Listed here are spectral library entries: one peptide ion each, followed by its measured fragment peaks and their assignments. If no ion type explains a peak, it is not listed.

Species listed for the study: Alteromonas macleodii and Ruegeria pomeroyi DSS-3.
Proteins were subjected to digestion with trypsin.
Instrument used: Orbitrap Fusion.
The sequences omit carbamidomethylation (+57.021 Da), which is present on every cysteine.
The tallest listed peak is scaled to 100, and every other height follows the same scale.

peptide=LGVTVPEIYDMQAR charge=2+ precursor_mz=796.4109
BEGIN PEAKS
169.1330; 2 <int VP-CO>
171.1127; 5 <b2>
173.1282; 4 <int VT-CO>
175.1188; 6 <y1>
183.1127; 5 <int VT-H2O>
197.1283; 2 <int VP>
199.1072; 3 <int PE-CO>
201.1232; 7 <int VT>
227.1024; 6 <int PE>
240.1339; 11 <int GVT-H2O>
242.1860; 2 <a3>
258.1446; 7 <int GVT>
270.1807; 6 <b3>
340.1849; 2 <int PEI>
343.2330; 1 <a4>
353.2178; 28 <b4-H2O>
357.2157; 3 <int GVTV>
371.2285; 11 <b4>
374.2130; 2 <y3>
442.3027; 4 <a5>
452.2870; 7 <b5-H2O>
470.3001; 3 <b5>
505.2545; 12 <y4>
561.7653; 6 <y9²⁺>
618.2781; 2 <int PEIYD>
620.2827; 3 <y5>
783.3450; 5 <y6>
896.4274; 8 <y7>
1025.4662; 4 <y8>
1122.5237; 100 <y9>
1221.5922; 6 <y10>
1322.6387; 7 <y11>
END PEAKS
P(correct): 99%

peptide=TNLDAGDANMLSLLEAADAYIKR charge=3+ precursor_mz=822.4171
BEGIN PEAKS
159.0768; 11 <int DA-CO>
175.1185; 31 <y1>
187.0707; 6 <int DA>
188.1021; 10 <a2>
199.0721; 6 <b2-NH3>
200.1398; 11 <y3-NH3²⁺>
201.1231; 18 <int LS>
215.1389; 5 <int LE-CO>
216.0974; 100 <b2>
228.1346; 14 <int NL>
229.1183; 15 <int LD>
243.1335; 6 <int LE>
244.0923; 11 <int DAG>
303.2155; 6 <y2>
329.1810; 18 <b3>
427.1836; 10 <b4-NH3>
444.2076; 5 <b4>
650.3958; 27 <y5>
765.4236; 15 <y6>
836.4664; 22 <y7>
907.4988; 30 <y8>
975.9916; 5 <y18²⁺>
1036.5376; 41 <y9>
1149.6233; 39 <y10>
1262.7057; 14 <y11>
1263.7124; 15 <y11+i>
1349.7360; 55 <y12>
END PEAKS
P(correct): 99%

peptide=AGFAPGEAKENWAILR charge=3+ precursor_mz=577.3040
BEGIN PEAKS
155.0814; 27 <int PG>
158.0924; 5 <y1-NH3>
159.0916; 7 <immonium W>
169.0971; 7 <int AP>
175.1189; 29 <y1>
177.1021; 8 <int GF-CO>
200.1392; 10 <int AK>
205.0970; 11 <int GF>
271.1761; 6 <y2-NH3>
276.1341; 87 <b3>
284.1240; 37 <int PGE>
288.2028; 15 <y2>
319.1754; 19 <a4>
347.1708; 9 <b4>
355.1608; 31 <int APGE>
401.2869; 16 <y3>
472.3240; 29 <y4>
483.2567; 9 <int PGEAK>
515.3001; 10 <y8²⁺>
550.8140; 14 <y9²⁺>
606.3301; 5 <y10-H2O²⁺>
615.3361; 5 <y10²⁺>
643.8453; 31 <y11²⁺>
658.4039; 17 <y5>
683.3608; 9 <y12-H2O²⁺>
683.8635; 11 <y12-NH3²⁺>
692.3720; 100 <y12²⁺>
727.8903; 14 <y13²⁺>
772.4455; 31 <y6>
884.4671; 5 <y7-NH3>
901.4884; 54 <y7>
1029.5829; 29 <y8>
1100.6206; 26 <y9>
1229.6633; 5 <y10>
1286.6851; 14 <y11>
END PEAKS
P(correct): 99%